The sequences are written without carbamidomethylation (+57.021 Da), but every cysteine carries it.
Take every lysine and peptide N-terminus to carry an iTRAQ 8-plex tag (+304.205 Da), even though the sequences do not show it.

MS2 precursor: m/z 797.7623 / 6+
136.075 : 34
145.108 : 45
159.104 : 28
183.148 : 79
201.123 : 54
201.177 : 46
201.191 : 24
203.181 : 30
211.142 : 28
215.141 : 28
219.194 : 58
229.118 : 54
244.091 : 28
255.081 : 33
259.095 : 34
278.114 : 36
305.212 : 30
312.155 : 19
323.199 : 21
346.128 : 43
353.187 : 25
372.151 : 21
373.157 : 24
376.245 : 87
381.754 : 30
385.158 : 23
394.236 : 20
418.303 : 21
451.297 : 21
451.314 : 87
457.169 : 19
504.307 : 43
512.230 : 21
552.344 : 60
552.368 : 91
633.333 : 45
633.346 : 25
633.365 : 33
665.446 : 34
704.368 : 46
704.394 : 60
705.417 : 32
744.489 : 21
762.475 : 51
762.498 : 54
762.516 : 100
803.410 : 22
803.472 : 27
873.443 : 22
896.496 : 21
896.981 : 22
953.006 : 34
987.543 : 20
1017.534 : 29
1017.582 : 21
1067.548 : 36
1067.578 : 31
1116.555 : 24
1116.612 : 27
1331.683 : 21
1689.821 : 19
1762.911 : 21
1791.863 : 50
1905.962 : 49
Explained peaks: 552.368 is y2, 376.245 is b1, 451.314 is y1, 704.394 is b4, 762.498 is y4, 504.307 is b2, 136.075 is immonium Y, 665.446 is y3, 953.006 is b15^2, 305.212 is tag ion, 381.754 is y4^2, 1017.534 is b7, 803.472 is b5, 1116.612 is b18^2, 633.346 is b3, 372.151 is internal NEQ, 744.489 is y4-H2O, 312.155 is internal DVP
Rank 1: AQEAVVN(deam)GRPFSETLVEVLYNINEQLQTEDIDVPLTK, 85%
Modified residues: deamidation on N7
Theoretical neutral mass: 4780.5272 Da
Explained intensity: 32%
Cleavages seen: 12 of 36
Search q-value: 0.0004
Stretches of unproven order: V6-N7, G8-L15, V16-V18, L19-V33

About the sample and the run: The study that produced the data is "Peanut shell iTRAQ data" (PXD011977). Sample organism: Arachis hypogaea. Cleavage enzyme: trypsin. The instrument used was TripleTOF 5600.